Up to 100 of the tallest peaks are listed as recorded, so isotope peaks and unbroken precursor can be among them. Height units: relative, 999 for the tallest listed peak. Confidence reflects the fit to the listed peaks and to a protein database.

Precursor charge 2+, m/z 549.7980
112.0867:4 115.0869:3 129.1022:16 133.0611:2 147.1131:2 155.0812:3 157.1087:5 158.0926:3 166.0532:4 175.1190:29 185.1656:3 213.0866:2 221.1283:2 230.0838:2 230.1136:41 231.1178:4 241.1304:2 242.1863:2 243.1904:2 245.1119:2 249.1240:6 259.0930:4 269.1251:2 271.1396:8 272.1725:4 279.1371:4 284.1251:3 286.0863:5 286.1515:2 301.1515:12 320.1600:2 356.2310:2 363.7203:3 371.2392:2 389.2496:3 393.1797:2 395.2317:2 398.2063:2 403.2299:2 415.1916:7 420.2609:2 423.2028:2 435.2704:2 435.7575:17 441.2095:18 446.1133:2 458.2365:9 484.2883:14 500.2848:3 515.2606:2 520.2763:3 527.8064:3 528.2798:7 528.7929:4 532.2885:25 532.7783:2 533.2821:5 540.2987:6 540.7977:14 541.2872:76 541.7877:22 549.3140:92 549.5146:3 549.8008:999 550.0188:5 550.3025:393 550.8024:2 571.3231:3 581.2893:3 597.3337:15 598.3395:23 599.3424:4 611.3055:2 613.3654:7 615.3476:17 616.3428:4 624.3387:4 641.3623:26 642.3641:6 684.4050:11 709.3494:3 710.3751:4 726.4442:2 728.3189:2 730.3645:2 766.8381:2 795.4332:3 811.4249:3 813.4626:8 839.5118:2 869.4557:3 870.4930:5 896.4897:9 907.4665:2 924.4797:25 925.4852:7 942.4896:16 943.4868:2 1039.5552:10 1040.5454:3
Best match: REEILPGER
Certainty: very high
Could also be: none found
Modified residues: none
Chemical formula: C46H79N15O16
Mass error: -1.3 ppm
Intensity explained: 79%
Protein: Serine--tRNA ligase (serS, A0A1M6LFE2)
Residues: 240-248
Measured neutral mass: 1097.581 Da
Order not fixed by the main ion series: P6-G7
Marked peaks: 112.0867 is imm R-NH3 | 157.1087 is y1-H2O | 158.0926 is y1-NH3 | 175.1190 is y1 | 269.1251 is b2-NH3 | 284.1251 is internal PGE | 286.1515 is b2 | 415.1916 is b3 | 441.2095 is y4-NH3 | 458.2365 is y4 | 500.2848 is a4 | 528.2798 is b4 | 540.7977 is parent-H2O++ | 541.2872 is parent-NH3++ | 541.7877 is parent-NH3++ isotope | 549.8008 is parent++ | 550.3025 is parent++ isotope | 550.8024 is parent++ 2nd isotope | 571.3231 is y5 | 613.3654 is a5 | 624.3387 is b5-NH3 | 641.3623 is b5 | 642.3641 is b5 isotope | 684.4050 is y6 | 795.4332 is b7 | 896.4897 is a8 | 924.4797 is b8 | 925.4852 is b8 isotope | 942.4896 is y8 | 943.4868 is y8 isotope

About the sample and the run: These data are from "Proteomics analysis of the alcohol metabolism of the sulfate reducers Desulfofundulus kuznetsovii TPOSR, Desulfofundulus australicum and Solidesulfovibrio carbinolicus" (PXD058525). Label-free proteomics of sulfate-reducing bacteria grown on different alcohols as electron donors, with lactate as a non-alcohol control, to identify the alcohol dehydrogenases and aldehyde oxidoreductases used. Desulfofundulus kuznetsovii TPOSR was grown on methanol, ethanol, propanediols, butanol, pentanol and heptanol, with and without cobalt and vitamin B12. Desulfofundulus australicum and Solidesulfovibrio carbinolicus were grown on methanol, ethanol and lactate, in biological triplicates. Conditions of this sample: organism: Desulfofundulus kuznetsovii; strain: TPOSR; material: cells; genotype: wild type; treatment: electron donor: butanol; dose: 5 mM; medium: sulfate basal medium with cobalt and vitamin B12; time: mid-exponential phase; setting: 55 °C. Protein digestion was performed with trypsin. Tandem mass spectra were obtained on Orbitrap Exploris 480 by means of HCD fragmentation.